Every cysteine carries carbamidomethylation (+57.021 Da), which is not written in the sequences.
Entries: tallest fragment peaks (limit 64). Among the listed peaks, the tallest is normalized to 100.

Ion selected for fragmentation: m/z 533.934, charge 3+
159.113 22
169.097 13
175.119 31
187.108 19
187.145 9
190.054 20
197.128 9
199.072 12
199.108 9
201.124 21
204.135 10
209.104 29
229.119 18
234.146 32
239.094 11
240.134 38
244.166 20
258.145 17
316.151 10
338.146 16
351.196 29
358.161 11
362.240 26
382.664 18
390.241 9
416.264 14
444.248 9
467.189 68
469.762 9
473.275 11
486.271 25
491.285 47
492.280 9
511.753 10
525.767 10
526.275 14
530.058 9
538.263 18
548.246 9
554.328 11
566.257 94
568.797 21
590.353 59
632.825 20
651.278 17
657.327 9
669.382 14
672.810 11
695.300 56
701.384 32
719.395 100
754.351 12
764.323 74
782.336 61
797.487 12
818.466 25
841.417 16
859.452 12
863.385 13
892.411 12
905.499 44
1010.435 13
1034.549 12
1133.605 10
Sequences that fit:
1) HAEEVESVEVEKSK (0.99)
Molecular formula: C67H110N18O27; Intensity explained: 72%; Neutral mass: 1598.780 Da
Marked peaks:
y2: 234.15
y3: 362.24
y4: 491.29
y5: 590.35
y6: 719.40
y7: 818.47
y8: 905.50
y9: 1034.55
y10: 1133.61
b2: 209.10
b3: 338.15
b4: 467.19
b5: 566.26
b6: 695.30
b7: 782.34
b9: 1010.44
y4-H2O: 473.28
y6-H2O: 701.38
y6-H2O++: 351.20
y8-H2O++: 444.25
b5-H2O: 548.25
b7-H2O: 764.32
b7-H2O++: 382.66
b8-H2O: 863.39
a5: 538.26
SV-CO internal: 159.11
SV-H2O internal: 169.10
SV internal: 187.11
EV-CO internal: 201.12
EV internal: 229.12
EK-H2O internal: 240.13
EK internal: 258.15
VES internal: 316.15
EEV internal: 358.16

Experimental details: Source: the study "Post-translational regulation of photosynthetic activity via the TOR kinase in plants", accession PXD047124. The sample was taken from Nicotiana benthamiana. Sample conditions: material: leaf; treatment: vehicle (DMSO). The sample was digested using trypsin. Instrument: Q Exactive (fragmentation by HCD).